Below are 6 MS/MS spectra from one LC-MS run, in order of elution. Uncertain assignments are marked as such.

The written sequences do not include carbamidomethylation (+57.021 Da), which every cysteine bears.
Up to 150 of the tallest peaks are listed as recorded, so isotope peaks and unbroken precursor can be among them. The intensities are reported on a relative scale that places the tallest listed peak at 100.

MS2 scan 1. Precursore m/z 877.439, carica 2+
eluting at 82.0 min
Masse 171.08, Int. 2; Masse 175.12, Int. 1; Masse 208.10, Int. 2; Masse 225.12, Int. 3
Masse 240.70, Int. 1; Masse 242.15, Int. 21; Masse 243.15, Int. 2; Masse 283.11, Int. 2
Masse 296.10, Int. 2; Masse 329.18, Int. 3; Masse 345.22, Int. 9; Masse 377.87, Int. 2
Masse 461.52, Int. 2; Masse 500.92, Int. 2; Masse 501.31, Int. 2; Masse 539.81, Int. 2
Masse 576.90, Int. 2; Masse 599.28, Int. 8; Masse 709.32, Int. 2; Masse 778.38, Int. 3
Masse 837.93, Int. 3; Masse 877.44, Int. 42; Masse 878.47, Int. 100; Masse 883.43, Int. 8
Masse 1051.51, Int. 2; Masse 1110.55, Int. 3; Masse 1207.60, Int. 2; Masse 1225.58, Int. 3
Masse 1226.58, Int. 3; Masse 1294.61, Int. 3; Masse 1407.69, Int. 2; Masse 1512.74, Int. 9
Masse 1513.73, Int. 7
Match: LQSTVDNLGVQHENIS (90%)
Explained intensity: 45%
Neutral mass: 1752.863 Da
Stretches of unproven order: L1-Q2, T4-V5, N7-L8, G9-Q11, H12-S16
What each peak is:
877.44  precursor^2+
242.15  b2
1512.74  y14
599.28  y5
883.43  y8
1513.73  y14 isotope
225.12  b2-NH3
1225.58  y11
1110.55  y10
329.18  b3
1226.58  y11 isotope
1407.69  y13-H2O
709.32  y6-H2O
243.15  b2 isotope

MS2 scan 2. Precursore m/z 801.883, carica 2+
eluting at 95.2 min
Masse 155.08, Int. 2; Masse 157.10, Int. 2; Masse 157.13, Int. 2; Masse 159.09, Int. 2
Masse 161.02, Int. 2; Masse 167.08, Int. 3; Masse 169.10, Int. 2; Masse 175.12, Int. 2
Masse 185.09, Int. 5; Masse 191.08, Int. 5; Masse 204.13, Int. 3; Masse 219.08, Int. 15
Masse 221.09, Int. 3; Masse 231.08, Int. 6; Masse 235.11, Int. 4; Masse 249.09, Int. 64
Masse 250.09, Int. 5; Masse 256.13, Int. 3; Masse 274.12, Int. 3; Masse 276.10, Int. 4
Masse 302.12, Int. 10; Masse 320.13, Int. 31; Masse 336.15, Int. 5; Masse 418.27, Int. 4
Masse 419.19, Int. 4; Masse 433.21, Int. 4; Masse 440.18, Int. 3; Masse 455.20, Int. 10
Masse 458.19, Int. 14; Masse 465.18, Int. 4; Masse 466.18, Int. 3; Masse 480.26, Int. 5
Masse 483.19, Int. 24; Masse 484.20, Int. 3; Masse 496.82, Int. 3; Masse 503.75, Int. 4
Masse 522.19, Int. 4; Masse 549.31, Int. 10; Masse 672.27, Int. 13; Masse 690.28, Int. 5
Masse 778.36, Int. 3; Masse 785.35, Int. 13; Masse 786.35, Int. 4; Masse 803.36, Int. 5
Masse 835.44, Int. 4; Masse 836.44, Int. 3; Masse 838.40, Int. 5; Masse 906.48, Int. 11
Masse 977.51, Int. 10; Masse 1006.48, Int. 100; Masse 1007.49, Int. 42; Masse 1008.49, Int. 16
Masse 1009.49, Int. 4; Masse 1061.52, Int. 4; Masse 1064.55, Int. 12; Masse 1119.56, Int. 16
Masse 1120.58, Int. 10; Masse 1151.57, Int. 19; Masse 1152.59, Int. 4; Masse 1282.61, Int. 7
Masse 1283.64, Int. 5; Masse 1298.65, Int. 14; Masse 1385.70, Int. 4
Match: M(ox)TAYLPASSDMTIGK isolated at M+1 (99%)
Explained intensity: 65%
Protein match: Adventurous gliding motility protein U (B9G79_11430, A0A1Z3N9J3)
Neutral mass: 1601.751 Da (M+1 peak)
Stretches of unproven order: M1-T2, P6-A7, S8-D10, T12-I13, G14-K15
What each peak is:
1006.48  y10
249.09  b2
1007.49  y10 isotope
320.13  b3
483.19  b4
1008.49  y10 2nd isotope
1119.56  y11
458.19  int. PASSD
549.31  y5
455.20  a4
302.12  b3-H2O
231.08  b2-H2O
838.40  y8
250.09  b2 isotope
336.15  int. TAY
185.09  b2-CH4SO
235.11  int. AY
1009.49  y10 3rd isotope
418.27  y4
419.19  b4-CH4SO
465.18  b4-H2O
484.20  b4 isotope
204.13  y2
256.13  b3-CH4SO
221.09  a2
169.10  int. PA

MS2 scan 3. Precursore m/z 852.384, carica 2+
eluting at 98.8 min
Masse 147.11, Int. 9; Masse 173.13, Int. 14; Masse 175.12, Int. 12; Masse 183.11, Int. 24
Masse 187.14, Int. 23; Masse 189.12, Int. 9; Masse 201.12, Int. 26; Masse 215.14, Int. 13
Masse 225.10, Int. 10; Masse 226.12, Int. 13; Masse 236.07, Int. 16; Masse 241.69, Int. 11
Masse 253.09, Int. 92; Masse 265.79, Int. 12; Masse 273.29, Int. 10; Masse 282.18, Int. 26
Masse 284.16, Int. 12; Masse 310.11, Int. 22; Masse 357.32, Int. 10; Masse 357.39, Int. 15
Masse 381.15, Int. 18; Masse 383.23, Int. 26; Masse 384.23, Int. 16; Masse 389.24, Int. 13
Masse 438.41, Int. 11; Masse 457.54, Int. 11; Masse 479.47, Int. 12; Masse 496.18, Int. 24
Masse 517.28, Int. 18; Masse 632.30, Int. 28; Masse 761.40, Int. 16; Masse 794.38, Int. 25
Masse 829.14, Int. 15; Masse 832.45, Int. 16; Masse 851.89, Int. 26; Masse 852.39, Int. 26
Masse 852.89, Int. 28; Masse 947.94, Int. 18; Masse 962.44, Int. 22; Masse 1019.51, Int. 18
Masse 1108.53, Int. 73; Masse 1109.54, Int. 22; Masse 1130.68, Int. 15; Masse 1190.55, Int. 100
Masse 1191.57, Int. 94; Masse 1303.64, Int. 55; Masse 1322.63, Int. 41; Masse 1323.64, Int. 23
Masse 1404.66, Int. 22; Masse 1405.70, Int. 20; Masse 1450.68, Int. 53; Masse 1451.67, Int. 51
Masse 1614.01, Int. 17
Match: DHGADVFTLDDVNER isolated at M+1 (90%)
Explained intensity: 57%
Protein match: Formimidoylglutamase (hutG, Q6MM35)
Neutral mass: 1702.753 Da (M+1 peak)
Stretches of unproven order: F7-D10, V12-E14
What each peak is:
1190.55  y10-NH3
1191.57  y10-NH3 isotope
253.09  b2
1108.53  y9
1450.68  y13
1322.63  y11
852.89  precursor^2+ 2nd isotope
632.30  y5
851.89  precursor^2+
852.39  precursor^2+ isotope
794.38  y14^2+
496.18  b5
1323.64  y11 isotope
187.14  int. TL-CO
1109.54  y9 isotope
310.11  b3
381.15  b4
517.28  y4
215.14  int. TL
175.12  y1
225.10  a2

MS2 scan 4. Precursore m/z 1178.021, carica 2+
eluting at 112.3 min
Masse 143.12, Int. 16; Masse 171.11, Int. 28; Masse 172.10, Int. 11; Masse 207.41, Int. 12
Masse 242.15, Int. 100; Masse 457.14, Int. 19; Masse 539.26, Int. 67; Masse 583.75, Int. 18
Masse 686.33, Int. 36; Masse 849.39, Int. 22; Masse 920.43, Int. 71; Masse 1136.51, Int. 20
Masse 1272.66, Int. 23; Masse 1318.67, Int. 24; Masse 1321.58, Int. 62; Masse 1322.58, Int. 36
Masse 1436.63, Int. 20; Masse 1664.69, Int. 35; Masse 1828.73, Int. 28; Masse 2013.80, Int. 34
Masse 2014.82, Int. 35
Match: GIAVADYDNNGQTDAYFSNYR isolated at M+1 (99%)
Explained intensity: 73%
Protein match: Rhs family protein (B9G79_16685, A0A1Z3NCC8)
Neutral mass: 2354.027 Da (M+1 peak)
Stretches of unproven order: G1-I2, A5-Y7, D8-N10, G11-Q12, T13-D14, S18-R21
What each peak is:
242.15  b3
920.43  y7
539.26  y4
1321.58  y11
1322.58  y11 isotope
686.33  y5
1664.69  y14
2013.80  y17
171.11  b2
849.39  y6
1136.51  y9
143.12  a2

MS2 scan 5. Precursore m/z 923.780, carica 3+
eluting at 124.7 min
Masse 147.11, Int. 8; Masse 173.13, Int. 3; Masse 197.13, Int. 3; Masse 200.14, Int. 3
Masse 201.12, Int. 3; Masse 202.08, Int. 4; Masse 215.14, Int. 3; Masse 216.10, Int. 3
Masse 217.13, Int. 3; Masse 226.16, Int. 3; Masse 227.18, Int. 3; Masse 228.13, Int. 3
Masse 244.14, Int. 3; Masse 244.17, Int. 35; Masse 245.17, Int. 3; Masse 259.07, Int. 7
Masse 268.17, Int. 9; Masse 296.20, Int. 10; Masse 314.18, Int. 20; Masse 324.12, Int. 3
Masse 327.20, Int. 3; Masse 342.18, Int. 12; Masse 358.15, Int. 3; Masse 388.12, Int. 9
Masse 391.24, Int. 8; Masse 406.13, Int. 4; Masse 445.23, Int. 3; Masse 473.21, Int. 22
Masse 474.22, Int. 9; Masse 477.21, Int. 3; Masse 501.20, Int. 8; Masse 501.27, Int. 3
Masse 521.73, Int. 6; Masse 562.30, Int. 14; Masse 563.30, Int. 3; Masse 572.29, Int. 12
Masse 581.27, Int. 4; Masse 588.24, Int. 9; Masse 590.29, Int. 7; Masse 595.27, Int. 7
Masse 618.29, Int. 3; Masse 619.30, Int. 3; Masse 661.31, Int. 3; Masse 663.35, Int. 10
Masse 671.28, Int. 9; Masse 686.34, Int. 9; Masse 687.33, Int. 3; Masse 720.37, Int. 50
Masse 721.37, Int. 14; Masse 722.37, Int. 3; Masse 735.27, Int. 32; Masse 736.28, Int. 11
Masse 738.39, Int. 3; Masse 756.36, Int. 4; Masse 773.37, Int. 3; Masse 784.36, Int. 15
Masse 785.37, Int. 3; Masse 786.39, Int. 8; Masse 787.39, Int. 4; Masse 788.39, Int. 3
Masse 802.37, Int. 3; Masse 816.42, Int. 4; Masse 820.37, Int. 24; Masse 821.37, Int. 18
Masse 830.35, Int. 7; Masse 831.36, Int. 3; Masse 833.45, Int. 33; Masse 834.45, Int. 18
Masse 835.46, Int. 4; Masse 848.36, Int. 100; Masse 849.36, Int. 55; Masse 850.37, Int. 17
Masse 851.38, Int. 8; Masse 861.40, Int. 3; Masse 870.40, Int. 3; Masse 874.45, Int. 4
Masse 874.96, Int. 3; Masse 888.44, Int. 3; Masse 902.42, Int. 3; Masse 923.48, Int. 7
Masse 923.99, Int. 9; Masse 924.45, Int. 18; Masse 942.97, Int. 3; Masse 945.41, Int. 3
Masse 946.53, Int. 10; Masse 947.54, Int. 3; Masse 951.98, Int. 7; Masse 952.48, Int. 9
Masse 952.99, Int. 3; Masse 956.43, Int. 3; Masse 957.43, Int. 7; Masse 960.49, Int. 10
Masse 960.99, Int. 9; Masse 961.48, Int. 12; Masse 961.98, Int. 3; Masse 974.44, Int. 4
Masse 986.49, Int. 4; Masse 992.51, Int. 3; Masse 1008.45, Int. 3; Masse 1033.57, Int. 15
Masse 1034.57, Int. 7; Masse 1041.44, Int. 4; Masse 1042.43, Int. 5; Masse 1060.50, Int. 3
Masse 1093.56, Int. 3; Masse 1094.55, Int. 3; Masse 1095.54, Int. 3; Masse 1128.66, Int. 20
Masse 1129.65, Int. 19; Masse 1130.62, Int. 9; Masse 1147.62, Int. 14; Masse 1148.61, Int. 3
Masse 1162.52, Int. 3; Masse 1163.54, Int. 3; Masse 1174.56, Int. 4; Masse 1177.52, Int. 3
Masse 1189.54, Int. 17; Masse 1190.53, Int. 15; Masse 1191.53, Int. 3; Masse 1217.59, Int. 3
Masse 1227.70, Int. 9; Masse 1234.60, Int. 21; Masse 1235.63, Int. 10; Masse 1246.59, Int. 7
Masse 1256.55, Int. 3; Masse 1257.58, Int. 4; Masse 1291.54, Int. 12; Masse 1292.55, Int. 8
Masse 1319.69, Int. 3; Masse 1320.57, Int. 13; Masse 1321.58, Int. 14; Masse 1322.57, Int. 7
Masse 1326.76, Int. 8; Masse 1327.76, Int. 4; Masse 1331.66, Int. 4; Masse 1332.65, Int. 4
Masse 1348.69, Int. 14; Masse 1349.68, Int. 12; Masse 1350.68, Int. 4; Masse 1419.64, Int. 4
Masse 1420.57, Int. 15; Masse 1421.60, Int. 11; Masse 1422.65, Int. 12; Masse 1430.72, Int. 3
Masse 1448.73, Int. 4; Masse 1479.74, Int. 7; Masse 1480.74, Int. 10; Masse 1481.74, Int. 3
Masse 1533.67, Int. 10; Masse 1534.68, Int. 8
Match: HGYTEM(ox)IPPFMVNSNSLLGTGNFPK isolated at M+2 (99%)
Explained intensity: 60%
Protein match: Serine--tRNA ligase (serS, Q6MRK1)
Neutral mass: 2768.318 Da (M+2 peak)
Stretches of unproven order: H1-Y3, T4-E5, G21-N22
What each peak is:
848.36  b7
849.36  b7 isotope
720.37  y7
244.17  y2
833.45  y8
735.27  b6
820.37  a7
473.21  b8^2+
821.37  a7 isotope
834.45  y8 isotope
1189.54  b10
850.37  b7 2nd isotope
784.36  b7-CH4SO
1033.57  y10
562.30  y5
1348.69  y13
721.37  y7 isotope
1147.62  y11
1321.58  b11 isotope
1320.57  b11
342.18  int. PPF
572.29  int. PPFMV
961.48  y18^2+ 2nd isotope
736.28  b6 isotope
1533.67  b13
946.53  y9
960.49  y18^2+
663.35  y6
588.24  b5
686.34  int. PPFMVN
952.48  y18-NH3^2+ isotope
960.99  y18^2+ isotope
671.28  b6-CH4SO
1534.68  b13 isotope
147.11  y1
391.24  y3
951.98  y18-NH3^2+
595.27  b10^2+
830.35  b7-H2O
1034.57  y10 isotope
521.73  b9^2+
835.46  y8 2nd isotope
816.42  y8-NH3
1331.66  y13-NH3
1419.64  b12
202.08  int. NS
1332.65  y13-NH3 isotope
945.41  b8
687.33  int. PPFMVN isotope
227.18  int. LL
1217.59  y12-NH3
201.12  int. SL
226.16  y2-H2O
961.98  y18^2+ 3rd isotope
722.37  y7 2nd isotope
1430.72  y14-NH3
245.17  y2 isotope
173.13  int. SL-CO
831.36  b7-H2O isotope
947.54  y9 isotope
358.15  b3
216.10  int. GTG
563.30  y5 isotope

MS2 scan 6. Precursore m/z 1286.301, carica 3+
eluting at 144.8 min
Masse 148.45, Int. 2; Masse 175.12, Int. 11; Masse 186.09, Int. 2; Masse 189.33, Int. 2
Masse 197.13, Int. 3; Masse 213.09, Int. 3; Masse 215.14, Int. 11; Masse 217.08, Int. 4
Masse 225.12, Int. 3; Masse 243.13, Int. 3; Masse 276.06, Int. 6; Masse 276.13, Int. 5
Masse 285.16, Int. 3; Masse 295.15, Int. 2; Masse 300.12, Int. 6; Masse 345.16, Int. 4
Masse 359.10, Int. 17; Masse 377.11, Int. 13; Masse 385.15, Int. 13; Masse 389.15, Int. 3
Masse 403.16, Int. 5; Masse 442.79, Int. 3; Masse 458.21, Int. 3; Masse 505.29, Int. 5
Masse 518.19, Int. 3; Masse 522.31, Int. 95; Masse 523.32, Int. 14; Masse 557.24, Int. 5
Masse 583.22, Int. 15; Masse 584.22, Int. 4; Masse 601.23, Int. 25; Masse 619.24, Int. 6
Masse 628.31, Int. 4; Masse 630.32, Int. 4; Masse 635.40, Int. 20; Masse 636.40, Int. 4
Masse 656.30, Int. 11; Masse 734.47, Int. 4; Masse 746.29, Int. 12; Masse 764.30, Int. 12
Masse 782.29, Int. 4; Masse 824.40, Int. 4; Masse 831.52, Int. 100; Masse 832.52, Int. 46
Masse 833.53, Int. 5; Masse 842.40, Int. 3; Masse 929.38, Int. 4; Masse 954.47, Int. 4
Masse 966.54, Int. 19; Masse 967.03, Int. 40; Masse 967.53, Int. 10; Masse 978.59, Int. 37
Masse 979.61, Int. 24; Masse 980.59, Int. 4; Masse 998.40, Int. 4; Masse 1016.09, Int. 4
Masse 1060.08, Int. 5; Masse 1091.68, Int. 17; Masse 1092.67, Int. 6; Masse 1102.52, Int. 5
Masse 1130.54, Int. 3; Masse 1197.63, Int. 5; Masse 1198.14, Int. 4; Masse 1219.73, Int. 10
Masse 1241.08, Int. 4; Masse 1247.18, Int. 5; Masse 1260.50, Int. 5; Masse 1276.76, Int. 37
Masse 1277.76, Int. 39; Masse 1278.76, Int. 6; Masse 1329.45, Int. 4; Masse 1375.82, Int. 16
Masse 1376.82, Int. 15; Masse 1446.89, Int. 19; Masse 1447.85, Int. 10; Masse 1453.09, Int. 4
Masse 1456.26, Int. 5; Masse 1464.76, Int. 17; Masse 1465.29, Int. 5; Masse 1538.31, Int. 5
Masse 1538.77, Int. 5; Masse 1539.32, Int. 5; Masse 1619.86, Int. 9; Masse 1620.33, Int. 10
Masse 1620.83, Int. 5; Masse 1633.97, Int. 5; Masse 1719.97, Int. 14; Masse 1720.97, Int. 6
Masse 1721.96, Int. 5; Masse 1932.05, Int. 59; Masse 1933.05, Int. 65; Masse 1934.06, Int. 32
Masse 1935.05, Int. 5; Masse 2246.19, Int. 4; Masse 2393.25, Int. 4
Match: ELCDTYFSNFSVFQ(deam)SVPDSWAVGQLFPVIPIHR (65%); alternatively ELCDTYFSN(deam)FSVFQSVPDSWAVGQLFPVIPIHR (20%); alternatively ELCDTYFSNFSVFQSVPDSWAVGQLFPVIPIHR isolated at M+1 (5%)
Deamidation and a 13C precursor both add about 1 Da.
Protein match: Biosynthetic arginine decarboxylase (speA, A0A1Z3NCA5)
Neutral mass: 3855.881 Da
What each peak is (best match):
831.52  y7
522.31  y4
1933.05  y17 isotope
1932.05  y17
832.52  y7 isotope
1277.76  y11 isotope
1276.76  y11
978.59  y8
1934.06  y17 2nd isotope
601.23  b5-H2O
635.40  y5
966.54  y17^2+
1091.68  y9
359.10  int. CDT-H2O
1464.76  y26^2+
1375.82  y12
1376.82  y12 isotope
523.32  y4 isotope
1719.97  y15
377.11  int. CDT
385.15  b3-H2O
764.30  b6-H2O
656.30  int. PDSWAV
175.12  y1
215.14  a2
1219.73  y10
1278.76  y11 2nd isotope
619.24  b5
1720.97  y15 isotope
1092.67  y9 isotope
300.12  int. PDS
276.06  int. CD
557.24  int. PDSWA
833.53  y7 2nd isotope
1538.31  y27^2+
1197.63  y21^2+
1935.05  y17 3rd isotope
1247.18  y22^2+
1260.50  b10-NH3
403.16  b3
505.29  y4-NH3
1721.96  y15 2nd isotope
1456.26  y26-NH3^2+
734.47  y6
345.16  int. SWA
929.38  b7
782.29  b6
998.40  b8-H2O
636.40  y5 isotope
217.08  int. DT
213.09  int. PD
197.13  int. VP
518.19  b4
389.15  int. LCD
285.16  int. VGQ
243.13  b2
225.12  b2-H2O
295.15  y2-NH3
186.09  int. GQ

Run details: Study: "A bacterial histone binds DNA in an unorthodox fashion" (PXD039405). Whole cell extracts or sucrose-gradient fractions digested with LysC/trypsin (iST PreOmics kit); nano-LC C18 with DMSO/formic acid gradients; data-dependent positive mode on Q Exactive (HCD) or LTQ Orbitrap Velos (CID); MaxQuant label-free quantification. Digestion: trypsin. Peptide fragmentation: HCD.